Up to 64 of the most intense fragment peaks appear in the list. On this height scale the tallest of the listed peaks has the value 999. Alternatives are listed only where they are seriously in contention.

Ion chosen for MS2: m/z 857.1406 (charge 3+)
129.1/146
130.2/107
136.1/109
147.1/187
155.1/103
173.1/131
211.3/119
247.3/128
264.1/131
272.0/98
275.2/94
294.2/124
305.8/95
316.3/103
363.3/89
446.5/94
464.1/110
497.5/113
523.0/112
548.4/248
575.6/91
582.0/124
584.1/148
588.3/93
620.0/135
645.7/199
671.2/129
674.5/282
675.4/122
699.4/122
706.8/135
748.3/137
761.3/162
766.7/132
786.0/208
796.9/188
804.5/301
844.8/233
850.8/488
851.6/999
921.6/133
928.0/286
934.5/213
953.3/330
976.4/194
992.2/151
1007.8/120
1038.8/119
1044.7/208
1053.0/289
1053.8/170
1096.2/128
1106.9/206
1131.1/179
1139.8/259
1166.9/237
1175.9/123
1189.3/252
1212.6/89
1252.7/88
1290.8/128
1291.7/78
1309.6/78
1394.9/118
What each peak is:
y1 +K	147.1
y3 +SE	363.3
y4 +T	464.1
y6 +PI	674.5
y9 +QNK	1044.7
y9^2	523.0
y10^2 +M	588.3
y11 +D	1290.8
y14^2 +GAI	766.7
b4	497.5
b5^2 +I	305.8
b9	1038.8
b11 +GA	1166.9
b11^2	584.1
b13 +ID	1394.9
b22^2	1212.6
b7-H2O	804.5
a1 or y1-H2O	129.1
prec-H2O^3	851.6
y6 M+1	675.4
y11 M+1	1291.7
Peptide call: RLNIIIVSEGAIDMQNKPITSEK - very high, 99%
Mods: none; Monoisotopic mass: 2568.3945 Da; Matched intensity: 35%; Cleavages seen: 11 of 22; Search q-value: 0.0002; Residues whose order the peaks leave open: R1-I4, I6-E9, G10-A11, Q15-K17, P18-I19, S21-E22

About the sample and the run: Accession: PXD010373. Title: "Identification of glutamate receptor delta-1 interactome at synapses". Sample origin: Mus musculus. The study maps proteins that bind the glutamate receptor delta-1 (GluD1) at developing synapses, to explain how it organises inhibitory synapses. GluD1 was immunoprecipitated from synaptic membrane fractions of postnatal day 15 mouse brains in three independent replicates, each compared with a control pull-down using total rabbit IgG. The sample: strain: Swiss; material: brain synaptic membrane fraction; time: postnatal day 15; extract: immunoprecipitation, on-bead tryptic digest. Proteolytic enzyme: trypsin. For these measurements the instrument was Orbitrap Fusion Lumos and fragmentation was done by HCD. Fragment m/z values are accurate only to about 0.5.